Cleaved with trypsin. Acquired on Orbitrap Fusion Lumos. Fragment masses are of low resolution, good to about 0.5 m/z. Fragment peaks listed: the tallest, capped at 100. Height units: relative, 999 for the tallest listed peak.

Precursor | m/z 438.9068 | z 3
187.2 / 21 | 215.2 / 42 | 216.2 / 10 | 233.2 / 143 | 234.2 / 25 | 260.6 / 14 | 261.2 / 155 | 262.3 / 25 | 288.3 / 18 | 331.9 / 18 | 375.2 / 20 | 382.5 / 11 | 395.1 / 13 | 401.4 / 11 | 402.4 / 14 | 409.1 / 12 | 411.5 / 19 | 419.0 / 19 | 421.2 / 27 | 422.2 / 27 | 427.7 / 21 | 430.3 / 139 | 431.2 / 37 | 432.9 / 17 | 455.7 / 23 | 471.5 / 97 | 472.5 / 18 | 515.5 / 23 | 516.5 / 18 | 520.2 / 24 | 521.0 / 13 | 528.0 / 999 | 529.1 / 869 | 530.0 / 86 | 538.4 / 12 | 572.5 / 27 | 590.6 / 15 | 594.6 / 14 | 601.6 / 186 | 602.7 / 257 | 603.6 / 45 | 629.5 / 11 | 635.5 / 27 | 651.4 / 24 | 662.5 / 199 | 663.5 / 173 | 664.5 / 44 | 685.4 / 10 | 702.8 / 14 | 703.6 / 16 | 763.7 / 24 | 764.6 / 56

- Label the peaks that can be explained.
  y8++ 427.7, y9++ +S 471.5, y10++ +I 528.0, y11++ +F 601.6, b2+ +LF 261.2, a2+ 233.2

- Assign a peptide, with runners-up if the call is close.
  LFISELADAAHK
Posterior probability: 0.99

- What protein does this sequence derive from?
  HECT-type E3 ubiquitin transferase (UPL1-1, D8T159), residues 2954 to 2965 (shared; other genes: 1).